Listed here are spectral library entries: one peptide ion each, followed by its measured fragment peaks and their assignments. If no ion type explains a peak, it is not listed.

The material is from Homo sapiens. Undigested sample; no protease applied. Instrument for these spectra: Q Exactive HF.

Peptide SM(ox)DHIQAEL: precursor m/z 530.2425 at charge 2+
mz[84.045]=41 imm(E-H2O)
mz[86.097]=100 imm(L/I)
mz[101.071]=13 imm(Q)
mz[102.055]=62 imm(E)
mz[110.071]=8 imm(H)
mz[132.102]=66 y(1)
mz[173.092]=9 internal AE-CO
mz[183.076]=3 internal AE-H2O
mz[201.086]=17 internal AE
mz[225.098]=3 internal DH-CO
mz[235.074]=4 b(2)
mz[242.148]=3 internal IQ
mz[243.133]=32 y(2)-H2O
mz[251.149]=3 internal HI
mz[253.092]=5 internal DH
mz[261.144]=3 y(2)
mz[355.648]=3 b(6)-H2O^2+
mz[356.141]=3 b(6)-NH3^2+
mz[364.655]=14 b(6)^2+
mz[366.176]=5 internal DHI
mz[391.167]=2 b(7)-H2O^2+
mz[400.172]=3 b(7)^2+
mz[423.160]=6 b(4)-CH4SO
mz[459.164]=11 a(4)
mz[487.160]=26 b(4)
mz[494.231]=3 internal DHIQ
mz[572.248]=15 a(5)
mz[600.242]=22 b(5)
mz[664.305]=9 b(6)-CH4SO
mz[700.306]=4 a(6)
mz[728.302]=25 b(6)
mz[735.338]=9 b(7)-CH4SO
mz[771.345]=5 a(7)
mz[782.315]=3 b(7)-NH3
mz[799.336]=18 b(7)
mz[928.379]=6 b(8)
Reliability: confident, 99%

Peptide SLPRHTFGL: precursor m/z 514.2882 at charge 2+
mz[74.061]=7 imm(T)
mz[86.097]=44 imm(L/I)
mz[110.072]=4 imm(H)
mz[120.081]=28 imm(F)
mz[132.102]=6 y(1)
mz[173.128]=100 a(2)
mz[189.124]=10 y(2)
mz[201.123]=9 b(2)
mz[296.171]=5 b(5)^2+
mz[337.689]=5 b(6)-H2O^2+
mz[346.696]=7 b(6)^2+
mz[391.223]=6 internal PRH
mz[414.230]=7 y(7)^2+
mz[492.268]=4 internal PRHT
mz[591.336]=7 b(5)
mz[692.385]=6 b(6)
mz[730.407]=4 y(6)
mz[827.450]=44 y(7)
Reliability: confident, 99%